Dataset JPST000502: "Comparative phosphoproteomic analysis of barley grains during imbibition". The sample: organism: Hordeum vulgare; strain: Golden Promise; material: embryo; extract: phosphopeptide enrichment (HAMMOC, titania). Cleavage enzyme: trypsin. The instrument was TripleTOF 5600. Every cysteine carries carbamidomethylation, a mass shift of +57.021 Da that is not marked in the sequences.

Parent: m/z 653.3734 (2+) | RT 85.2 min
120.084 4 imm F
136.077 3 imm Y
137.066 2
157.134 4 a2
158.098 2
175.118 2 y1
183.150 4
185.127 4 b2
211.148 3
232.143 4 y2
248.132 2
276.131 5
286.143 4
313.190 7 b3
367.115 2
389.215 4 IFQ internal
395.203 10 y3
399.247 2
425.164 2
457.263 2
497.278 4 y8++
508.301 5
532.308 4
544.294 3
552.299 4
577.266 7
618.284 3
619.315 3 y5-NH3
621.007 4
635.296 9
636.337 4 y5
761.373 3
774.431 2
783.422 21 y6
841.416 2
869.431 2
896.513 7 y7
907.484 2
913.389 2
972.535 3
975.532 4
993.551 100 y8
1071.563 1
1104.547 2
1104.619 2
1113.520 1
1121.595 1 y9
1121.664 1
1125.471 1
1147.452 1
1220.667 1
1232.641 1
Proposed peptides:
1. ALQPIFQIYGR	0.90
Mods: none
Molecular formula: C62H96N16O15
Precursor mass error: +6.2 ppm
Bonds covered: 8 of 10
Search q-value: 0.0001
Measured neutral mass: 1304.732 Da